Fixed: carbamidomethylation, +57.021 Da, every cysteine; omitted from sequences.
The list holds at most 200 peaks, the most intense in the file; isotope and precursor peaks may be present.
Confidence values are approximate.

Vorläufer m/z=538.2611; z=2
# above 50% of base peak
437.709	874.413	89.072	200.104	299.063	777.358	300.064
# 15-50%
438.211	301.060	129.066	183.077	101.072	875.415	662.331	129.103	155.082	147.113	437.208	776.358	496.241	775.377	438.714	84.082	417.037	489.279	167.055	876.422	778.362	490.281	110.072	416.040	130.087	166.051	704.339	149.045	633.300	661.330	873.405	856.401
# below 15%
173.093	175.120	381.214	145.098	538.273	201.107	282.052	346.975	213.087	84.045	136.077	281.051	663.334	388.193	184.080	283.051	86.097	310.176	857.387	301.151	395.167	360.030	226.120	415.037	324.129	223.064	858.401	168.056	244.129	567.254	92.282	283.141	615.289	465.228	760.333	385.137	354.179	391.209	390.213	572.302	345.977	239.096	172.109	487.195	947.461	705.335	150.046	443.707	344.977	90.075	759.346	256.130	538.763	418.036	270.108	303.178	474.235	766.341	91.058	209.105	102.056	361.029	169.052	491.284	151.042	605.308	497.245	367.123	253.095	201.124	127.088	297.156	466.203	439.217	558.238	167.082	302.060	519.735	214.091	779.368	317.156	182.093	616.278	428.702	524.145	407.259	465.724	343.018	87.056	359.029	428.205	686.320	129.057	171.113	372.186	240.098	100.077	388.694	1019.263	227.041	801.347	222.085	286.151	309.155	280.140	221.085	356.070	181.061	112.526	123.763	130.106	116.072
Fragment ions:
y1 147.11
y2 310.18
y3 381.21
y4 496.24
y5 633.30
y5²⁺ 317.16
y6 704.34
y7 775.38
y7²⁺ 388.19
y9 947.46
y9²⁺ 474.24
b2 129.07
b3 200.10
b4 301.15
b5 372.19
y1-H2O 129.10
y1-NH3 130.09
y5-H2O 615.29
y5-NH3 616.28
y9-H2O²⁺ 465.23
b3-H2O 182.09
b4-H2O 283.14
b5-H2O 354.18
a2 101.07
a3 172.11
int(AAT-H2O) 226.12
int(AAT) 244.13
int(AAH) 280.14
int(AHD) 324.13
int(AAHD) 395.17
int(HDAY) 487.20
K-NH3 immonium 84.08
H immonium 110.07
Y immonium 136.08
y1-H2O isotope 130.11
b3 isotope 201.11
y7²⁺ isotope 388.69
y4 isotope 497.25
Ranking: {"GAATAAHDAYK": "99%"}
Explained intensity: 27%
Cleavages seen: 9 of 10
Protein match: 14-3-3 domain-containing protein (FUG_LOCUS257635, A0A4E9ECY4)
Residues: 162-172
Precursor neutral mass: 1074.508 Da
Residues whose order the peaks leave open: G1-A2

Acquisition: Derived from Fusarium graminearum. The sample: extract: stress granule-enriched fraction. Digested with trypsin. Mass spectrometer used: Q Exactive.